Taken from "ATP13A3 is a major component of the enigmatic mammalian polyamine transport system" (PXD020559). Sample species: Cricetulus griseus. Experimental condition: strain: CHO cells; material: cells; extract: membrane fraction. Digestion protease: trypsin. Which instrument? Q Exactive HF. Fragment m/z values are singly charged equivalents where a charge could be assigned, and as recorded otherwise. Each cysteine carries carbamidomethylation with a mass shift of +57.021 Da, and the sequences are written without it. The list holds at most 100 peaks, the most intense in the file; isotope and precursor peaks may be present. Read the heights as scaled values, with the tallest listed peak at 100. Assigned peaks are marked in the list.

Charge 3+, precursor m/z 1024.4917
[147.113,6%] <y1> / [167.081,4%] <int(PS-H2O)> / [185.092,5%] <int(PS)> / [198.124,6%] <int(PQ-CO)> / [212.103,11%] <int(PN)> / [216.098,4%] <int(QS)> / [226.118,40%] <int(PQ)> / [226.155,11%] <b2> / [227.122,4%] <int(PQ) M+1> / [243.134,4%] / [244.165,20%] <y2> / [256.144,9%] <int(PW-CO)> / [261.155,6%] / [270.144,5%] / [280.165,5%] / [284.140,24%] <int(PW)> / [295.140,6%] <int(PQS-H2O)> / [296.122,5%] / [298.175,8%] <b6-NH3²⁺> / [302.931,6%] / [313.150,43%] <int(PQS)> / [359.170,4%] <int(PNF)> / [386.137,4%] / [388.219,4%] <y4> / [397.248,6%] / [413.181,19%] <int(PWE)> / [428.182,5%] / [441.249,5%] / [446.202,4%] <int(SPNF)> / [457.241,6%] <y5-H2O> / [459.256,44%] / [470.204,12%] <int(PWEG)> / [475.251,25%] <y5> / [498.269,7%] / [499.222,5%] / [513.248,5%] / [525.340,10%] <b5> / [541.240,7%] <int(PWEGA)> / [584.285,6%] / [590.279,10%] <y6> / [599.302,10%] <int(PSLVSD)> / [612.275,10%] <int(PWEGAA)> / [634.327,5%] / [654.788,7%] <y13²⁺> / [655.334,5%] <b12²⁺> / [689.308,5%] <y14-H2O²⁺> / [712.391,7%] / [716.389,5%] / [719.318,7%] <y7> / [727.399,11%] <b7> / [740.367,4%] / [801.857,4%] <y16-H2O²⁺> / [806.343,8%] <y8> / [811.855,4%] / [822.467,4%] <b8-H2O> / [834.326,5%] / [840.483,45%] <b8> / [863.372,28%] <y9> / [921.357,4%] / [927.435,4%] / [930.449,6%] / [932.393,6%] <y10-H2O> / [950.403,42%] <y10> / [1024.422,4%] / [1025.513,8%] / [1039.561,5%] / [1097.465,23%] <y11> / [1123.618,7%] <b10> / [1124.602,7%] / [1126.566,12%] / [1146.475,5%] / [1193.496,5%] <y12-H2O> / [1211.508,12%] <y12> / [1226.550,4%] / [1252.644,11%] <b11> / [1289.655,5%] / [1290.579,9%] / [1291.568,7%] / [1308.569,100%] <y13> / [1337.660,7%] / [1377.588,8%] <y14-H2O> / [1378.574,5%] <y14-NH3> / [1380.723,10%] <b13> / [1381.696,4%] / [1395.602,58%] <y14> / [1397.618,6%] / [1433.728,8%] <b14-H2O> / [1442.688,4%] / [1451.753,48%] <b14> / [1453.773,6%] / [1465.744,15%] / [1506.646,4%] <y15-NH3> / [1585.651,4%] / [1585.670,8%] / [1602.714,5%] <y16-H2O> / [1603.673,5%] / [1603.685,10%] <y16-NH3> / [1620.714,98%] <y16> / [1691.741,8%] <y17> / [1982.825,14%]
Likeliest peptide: KPSLVSDLPWEGAAPQSPNFSGSEDSGSPK
Confidence: very high, 99%
Chemical formula: C134H203N35O48; Share of listed intensity explained: 75%; Bond coverage: 22 of 29; Residues whose order the peaks leave open: K1-P2, S3-V5, S6-D7, P9-W10, P15-Q16, G27-S28